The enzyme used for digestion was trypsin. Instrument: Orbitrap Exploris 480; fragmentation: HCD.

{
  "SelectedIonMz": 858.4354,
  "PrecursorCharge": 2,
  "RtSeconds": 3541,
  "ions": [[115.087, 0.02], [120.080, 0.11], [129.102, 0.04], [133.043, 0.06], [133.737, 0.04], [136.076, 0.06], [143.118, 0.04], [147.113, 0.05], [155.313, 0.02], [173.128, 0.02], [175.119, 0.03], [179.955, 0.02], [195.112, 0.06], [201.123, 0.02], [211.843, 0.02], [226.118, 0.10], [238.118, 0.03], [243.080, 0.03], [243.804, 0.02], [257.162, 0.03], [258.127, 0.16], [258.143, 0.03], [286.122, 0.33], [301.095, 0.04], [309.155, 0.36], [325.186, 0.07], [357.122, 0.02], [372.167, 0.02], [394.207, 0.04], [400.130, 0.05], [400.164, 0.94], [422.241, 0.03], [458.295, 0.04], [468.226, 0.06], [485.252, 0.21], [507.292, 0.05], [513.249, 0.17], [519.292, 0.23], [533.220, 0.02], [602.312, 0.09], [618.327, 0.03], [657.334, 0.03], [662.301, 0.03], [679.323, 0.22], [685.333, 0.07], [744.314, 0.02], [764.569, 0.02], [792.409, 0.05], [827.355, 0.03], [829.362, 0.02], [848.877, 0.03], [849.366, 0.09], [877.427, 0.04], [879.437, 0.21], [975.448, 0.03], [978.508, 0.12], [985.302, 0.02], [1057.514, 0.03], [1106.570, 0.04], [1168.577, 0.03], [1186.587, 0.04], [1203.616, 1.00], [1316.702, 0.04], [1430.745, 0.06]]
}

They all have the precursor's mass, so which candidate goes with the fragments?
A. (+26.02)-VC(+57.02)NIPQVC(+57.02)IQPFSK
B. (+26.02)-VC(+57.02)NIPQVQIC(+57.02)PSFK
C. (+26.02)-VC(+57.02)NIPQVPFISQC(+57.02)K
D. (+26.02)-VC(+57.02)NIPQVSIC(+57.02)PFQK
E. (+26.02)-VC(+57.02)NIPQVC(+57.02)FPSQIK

D
Series b and y, matched ions: 11 for A, 11 for B, 11 for C, 15 for D and 11 for E.

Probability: 90%
Fragment assignments:
- y(10)+, 1203.616
- b(3)+, 400.164
- b(2)+, 286.122
- y(4)+, 519.292
- y(5)+, 679.323
- a(4)+, 485.252
- y(7)+, 879.437
- b(4)+, 513.249
- a(2)+, 258.127
- y(8)+, 978.508
- immonium F, 120.080
- int(PQ), 226.118
- y(10)++, 602.312
- int(PQVSIC(+57.02)), 685.333
- int(NIP), 325.186
- immonium C(cam), 133.043
- y(12)+, 1430.745
- y(1)+, 147.113
- y(6)+, 792.409
- y(10)-NH3+, 1186.587
- y(1)-H2O+, 129.102
- y(11)+, 1316.702
- y(9)+, 1106.570
- y(5)-NH3+, 662.301
- y(3)+, 422.241
- y(2)-H2O+, 257.162
- y(2)-NH3+, 258.143
- int(SI), 201.123
- a(3)+, 372.167
- int(C(+57.02)PFQ), 533.220
- int(SI-CO), 173.128